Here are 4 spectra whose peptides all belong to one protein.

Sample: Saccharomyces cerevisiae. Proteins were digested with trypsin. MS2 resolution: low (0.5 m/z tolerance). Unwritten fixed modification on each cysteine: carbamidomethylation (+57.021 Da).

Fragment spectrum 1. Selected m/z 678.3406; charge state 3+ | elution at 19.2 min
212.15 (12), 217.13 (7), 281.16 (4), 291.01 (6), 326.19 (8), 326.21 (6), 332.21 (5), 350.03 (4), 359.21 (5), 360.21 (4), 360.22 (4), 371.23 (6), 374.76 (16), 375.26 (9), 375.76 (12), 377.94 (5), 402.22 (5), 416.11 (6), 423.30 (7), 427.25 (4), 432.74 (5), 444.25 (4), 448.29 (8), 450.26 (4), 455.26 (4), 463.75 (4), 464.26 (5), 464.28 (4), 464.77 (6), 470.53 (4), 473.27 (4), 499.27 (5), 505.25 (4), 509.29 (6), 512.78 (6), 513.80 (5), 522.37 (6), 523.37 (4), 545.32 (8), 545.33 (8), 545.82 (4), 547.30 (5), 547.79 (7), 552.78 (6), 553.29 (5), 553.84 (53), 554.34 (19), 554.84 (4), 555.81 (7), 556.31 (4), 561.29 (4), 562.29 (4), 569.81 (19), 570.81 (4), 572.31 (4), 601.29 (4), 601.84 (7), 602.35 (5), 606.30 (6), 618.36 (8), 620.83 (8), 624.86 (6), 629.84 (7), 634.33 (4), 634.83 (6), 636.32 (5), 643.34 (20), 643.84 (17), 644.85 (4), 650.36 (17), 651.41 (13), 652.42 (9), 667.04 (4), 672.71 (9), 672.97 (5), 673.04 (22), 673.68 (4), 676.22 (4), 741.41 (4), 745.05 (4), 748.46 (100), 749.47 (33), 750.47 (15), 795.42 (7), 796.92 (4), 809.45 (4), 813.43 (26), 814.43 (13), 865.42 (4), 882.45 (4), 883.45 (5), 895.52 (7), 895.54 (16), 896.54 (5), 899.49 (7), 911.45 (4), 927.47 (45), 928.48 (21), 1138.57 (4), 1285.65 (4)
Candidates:
  ADVNHLYNPNFPEVYLK, 99%
Peak annotations: 212.15 y3(2+) | 374.76 y6(2+) | 423.30 y3 | 448.29 y7(2+) | 464.26 b8(2+) | 512.78 b9(2+) | 522.37 y4 | 553.84 y9(2+) | 569.81 b10(2+) | 643.34 b11(2+) | 650.36 b6 | 651.41 y5 | 672.71 parent-H2O(3+) | 748.46 y6 | 749.47 y6 13C | 795.42 b7-H2O | 813.43 b7 | 814.43 b7 13C | 895.54 y7 | 896.54 y7 13C | 927.47 b8 | 928.48 b8 13C | 1138.57 b10 | 1285.65 b11

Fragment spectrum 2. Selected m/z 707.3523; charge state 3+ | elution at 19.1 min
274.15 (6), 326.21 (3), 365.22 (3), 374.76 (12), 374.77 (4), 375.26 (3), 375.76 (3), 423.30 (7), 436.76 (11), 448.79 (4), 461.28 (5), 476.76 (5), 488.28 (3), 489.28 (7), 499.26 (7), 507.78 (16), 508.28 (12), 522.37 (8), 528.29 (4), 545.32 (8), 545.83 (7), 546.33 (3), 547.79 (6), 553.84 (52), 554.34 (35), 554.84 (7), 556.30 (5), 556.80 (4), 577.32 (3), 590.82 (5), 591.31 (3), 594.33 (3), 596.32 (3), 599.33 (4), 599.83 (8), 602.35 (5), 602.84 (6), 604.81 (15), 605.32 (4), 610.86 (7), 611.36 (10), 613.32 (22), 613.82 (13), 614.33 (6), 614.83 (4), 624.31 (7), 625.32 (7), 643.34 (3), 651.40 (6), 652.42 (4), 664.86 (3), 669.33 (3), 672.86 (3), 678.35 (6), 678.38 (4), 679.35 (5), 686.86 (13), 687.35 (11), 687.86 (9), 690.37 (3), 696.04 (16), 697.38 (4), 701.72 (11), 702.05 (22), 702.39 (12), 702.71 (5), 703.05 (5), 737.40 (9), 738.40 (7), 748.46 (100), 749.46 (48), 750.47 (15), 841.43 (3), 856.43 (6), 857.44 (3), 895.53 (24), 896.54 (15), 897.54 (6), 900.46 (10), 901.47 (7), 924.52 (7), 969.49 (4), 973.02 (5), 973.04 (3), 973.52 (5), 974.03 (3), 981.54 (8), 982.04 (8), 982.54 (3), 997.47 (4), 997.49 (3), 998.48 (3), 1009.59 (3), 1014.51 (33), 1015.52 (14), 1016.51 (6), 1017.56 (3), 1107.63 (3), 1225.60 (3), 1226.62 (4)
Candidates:
  SADVNHLYNPNFPEVYLK, 99%
Peak annotations: 274.15 b3 | 374.76 y6(2+) | 423.30 y3 | 507.78 b9(2+) | 522.37 y4 | 553.84 y9(2+) | 613.32 b11(2+) | 624.31 b6 | 651.40 y5 | 686.86 b12(2+) | 701.72 parent-H2O(3+) | 737.40 b7 | 748.46 y6 | 749.46 y6 13C | 895.53 y7 | 896.54 y7 13C | 900.46 b8 | 981.54 y16(2+) | 1009.59 y8 | 1014.51 b9 | 1015.52 b9 13C | 1225.60 b11

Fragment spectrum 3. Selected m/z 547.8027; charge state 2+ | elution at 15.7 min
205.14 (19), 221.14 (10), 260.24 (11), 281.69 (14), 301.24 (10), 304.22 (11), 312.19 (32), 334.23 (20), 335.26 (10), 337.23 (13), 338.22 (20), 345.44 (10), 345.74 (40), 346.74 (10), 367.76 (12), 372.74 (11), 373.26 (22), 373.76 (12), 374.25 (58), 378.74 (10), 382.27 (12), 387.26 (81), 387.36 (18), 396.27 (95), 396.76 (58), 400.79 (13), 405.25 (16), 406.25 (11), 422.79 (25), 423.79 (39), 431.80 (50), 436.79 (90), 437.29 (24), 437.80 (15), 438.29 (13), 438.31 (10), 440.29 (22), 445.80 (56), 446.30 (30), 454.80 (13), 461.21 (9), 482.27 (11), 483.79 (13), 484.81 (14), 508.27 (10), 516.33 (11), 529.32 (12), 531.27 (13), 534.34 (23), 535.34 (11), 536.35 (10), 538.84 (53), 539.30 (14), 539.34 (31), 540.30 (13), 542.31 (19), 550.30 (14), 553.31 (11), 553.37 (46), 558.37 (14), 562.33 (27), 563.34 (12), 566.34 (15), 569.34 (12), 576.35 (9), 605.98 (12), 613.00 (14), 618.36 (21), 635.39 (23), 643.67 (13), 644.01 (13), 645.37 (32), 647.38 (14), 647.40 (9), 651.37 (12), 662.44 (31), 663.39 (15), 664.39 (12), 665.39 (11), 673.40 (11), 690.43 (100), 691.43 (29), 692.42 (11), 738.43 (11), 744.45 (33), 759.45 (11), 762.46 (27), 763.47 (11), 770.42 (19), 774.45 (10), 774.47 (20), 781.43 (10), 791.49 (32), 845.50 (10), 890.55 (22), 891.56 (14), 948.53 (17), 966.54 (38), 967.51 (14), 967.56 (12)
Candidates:
  KPVDLHTVW, 99%
Peak annotations: 205.14 y1 | 304.22 y2 | 345.74 b6(2+) | 396.27 b7(2+) | 405.25 y3 | 440.29 b4 | 445.80 b8(2+) | 538.84 parent-H2O(2+) | 542.31 y4 | 553.37 b5 | 673.40 b6-NH3 | 690.43 b6 | 691.43 b6 13C | 770.42 y6 | 774.47 b7-NH3 | 791.49 b7 | 890.55 b8 | 891.56 b8 13C | 966.54 y8 | 967.51 y8 13C

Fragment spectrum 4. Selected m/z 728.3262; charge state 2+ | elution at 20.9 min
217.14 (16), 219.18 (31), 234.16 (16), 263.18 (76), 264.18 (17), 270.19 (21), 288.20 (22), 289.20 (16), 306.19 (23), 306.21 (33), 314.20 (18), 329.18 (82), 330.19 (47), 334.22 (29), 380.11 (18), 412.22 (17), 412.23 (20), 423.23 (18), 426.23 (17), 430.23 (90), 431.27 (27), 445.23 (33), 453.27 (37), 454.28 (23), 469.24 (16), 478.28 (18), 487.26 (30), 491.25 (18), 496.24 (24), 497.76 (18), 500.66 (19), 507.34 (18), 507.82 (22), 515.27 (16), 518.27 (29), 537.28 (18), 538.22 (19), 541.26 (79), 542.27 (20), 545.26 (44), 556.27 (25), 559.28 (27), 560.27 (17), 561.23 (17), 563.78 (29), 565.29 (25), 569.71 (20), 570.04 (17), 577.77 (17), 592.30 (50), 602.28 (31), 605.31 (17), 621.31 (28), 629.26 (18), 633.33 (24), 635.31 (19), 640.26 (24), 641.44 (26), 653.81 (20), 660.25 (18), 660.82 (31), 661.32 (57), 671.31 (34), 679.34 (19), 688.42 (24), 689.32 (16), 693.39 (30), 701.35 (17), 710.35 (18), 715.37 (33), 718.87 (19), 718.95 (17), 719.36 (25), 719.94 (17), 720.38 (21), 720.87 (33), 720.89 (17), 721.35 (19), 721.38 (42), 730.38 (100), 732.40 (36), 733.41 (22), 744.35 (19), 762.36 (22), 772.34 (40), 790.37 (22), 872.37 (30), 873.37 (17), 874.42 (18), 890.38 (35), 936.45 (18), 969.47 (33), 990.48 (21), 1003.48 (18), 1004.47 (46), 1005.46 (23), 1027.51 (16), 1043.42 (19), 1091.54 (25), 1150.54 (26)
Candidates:
  DVNTEESDLFSTV, 99%
Peak annotations: 219.18 y2 | 288.20 y3-H2O | 306.21 y3 | 329.18 b3 | 412.23 b4-H2O | 430.23 b4 | 431.27 b4 13C | 453.27 y4 | 541.26 b5-H2O | 559.28 b5 | 671.31 b6-NH3 | 719.36 parent-H2O(2+) | 872.37 b8-H2O | 890.38 b8 | 1003.48 b9 | 1150.54 b10

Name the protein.
Vacuolar aminopeptidase 1 (APE1, P14904).

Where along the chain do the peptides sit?
DVNTEESDLFSTV (321-333), KPVDLHTVW (368-376), SADVNHLYNPNFPEVYLK (383-400), ADVNHLYNPNFPEVYLK (384-400).

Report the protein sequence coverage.
40 of 514 residues, which is 8%.